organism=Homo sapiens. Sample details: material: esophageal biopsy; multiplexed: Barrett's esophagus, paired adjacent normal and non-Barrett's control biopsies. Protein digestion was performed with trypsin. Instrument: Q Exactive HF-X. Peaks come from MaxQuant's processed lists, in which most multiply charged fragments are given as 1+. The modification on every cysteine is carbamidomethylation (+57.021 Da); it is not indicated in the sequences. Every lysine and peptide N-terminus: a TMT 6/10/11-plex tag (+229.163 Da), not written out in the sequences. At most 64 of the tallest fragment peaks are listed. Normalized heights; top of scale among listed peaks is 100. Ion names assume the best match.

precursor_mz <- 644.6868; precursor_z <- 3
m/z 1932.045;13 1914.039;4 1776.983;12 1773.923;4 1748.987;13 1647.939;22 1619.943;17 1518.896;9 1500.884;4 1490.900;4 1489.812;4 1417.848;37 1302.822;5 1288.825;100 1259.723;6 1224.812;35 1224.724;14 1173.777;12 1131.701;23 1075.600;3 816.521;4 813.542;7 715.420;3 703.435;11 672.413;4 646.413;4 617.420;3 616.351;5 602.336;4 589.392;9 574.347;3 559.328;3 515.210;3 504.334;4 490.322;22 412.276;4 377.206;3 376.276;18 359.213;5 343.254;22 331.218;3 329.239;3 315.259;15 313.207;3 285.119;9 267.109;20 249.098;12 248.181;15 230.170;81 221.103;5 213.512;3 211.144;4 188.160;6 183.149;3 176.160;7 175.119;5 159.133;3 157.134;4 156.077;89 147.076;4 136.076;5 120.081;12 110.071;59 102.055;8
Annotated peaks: 102.06 (immonium E), 110.07 (immonium H), 120.08 (immonium F), 156.08 (y1), 230.17 (tag ion), 267.11 (y2-H2O), 285.12 (y2), 315.26 (a1), 343.25 (b1), 490.32 (b2), 515.21 (y4), 589.39 (b3), 602.34 (KED internal), 646.41 (b4), 703.44 (b5), 715.42 (IKED internal), 816.52 (b6), 1173.78 (b7), 1302.82 (b8), 1417.85 (b9), 1490.90 (a10), 1500.88 (b10-H2O), 1518.90 (b10), 1619.94 (a11), 1647.94 (b11), 1748.99 (a12), 1776.98 (b12), 1932.05 (p)
Likeliest peptide: IFVGGIKEDTEEH, 50% / LFVGGIKEDTEEH, 50%
Mass alone cannot separate the I and L versions.
Neutral mass: 1931.039 Da